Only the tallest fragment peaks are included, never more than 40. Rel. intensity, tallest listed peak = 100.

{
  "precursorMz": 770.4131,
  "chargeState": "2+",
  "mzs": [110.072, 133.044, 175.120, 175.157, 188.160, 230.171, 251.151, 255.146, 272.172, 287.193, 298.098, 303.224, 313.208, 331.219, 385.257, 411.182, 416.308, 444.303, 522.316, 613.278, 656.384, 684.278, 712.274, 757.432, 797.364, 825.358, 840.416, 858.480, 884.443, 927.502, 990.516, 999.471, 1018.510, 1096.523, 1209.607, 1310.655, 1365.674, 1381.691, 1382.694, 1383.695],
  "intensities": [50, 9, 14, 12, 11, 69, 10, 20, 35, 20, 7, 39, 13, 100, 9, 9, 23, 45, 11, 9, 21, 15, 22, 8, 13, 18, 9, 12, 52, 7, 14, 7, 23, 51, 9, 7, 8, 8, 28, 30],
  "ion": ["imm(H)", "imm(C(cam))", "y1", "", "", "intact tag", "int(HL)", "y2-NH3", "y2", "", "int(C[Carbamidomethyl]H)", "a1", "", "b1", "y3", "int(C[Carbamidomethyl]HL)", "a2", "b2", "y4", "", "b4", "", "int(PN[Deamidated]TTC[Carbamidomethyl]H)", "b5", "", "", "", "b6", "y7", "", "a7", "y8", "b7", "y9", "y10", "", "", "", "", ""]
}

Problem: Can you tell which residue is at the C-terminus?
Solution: It is arginine (R).

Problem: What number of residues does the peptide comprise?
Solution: 11 residues.

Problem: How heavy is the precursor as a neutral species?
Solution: Taking the proton mass 1.00728 off the m/z and then multiplying by 2 gives 1538.812 Da.

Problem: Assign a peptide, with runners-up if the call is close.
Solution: [TMT6plex]-TIPN[Deamidated]TTC[Carbamidomethyl]HLPR
Confidence: 0.99
Also possible: -

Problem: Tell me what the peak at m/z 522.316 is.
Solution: m/z 522.316 represents y4, namely the last 4 residues (HLPR), charge 1+.